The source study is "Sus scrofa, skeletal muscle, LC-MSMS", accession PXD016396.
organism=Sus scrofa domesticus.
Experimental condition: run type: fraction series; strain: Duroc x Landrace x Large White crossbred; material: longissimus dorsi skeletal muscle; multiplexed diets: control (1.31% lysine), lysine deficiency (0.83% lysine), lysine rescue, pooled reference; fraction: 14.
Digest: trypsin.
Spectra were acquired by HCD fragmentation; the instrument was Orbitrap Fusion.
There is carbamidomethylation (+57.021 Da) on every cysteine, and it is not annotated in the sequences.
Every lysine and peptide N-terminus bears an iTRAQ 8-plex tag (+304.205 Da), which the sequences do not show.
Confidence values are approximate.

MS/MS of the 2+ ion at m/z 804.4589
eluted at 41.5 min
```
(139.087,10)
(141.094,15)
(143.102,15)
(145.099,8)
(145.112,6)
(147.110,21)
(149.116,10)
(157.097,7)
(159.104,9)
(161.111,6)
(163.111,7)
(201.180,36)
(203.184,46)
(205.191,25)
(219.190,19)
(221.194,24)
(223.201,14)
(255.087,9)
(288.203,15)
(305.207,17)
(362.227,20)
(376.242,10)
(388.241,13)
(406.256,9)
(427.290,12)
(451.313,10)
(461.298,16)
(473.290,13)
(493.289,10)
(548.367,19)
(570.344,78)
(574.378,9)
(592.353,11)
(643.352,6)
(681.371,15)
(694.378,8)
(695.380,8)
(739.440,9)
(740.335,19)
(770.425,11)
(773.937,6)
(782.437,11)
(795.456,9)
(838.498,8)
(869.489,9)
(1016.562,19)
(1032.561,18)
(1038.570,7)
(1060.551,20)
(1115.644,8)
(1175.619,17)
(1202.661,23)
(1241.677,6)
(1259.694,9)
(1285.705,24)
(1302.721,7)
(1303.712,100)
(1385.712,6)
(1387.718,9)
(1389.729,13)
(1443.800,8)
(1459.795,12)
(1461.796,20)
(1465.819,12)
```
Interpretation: TSVFVAEPK + a sodium ion in place of a proton (+21.982 Da) (site open), highly likely
Measured neutral mass: 1606.903 Da
What each peak is: 451.313 is y1 +K, 548.367 is y2 +P, 770.425 is y4 +AE(+21.98), 869.489 is y5 +V, 1016.562 is y6 +F, 1115.644 is y7 +V, 1202.661 is y8 +S, 406.256 is b1 +T, 493.289 is b2 +S, 592.353 is b3 +V, 838.498 is b5 +FV, 1060.551 is b7 +AE(+21.98), 681.371 is y3-H2O, 1032.561 is a7, 795.456 is precursor-H2O(2+)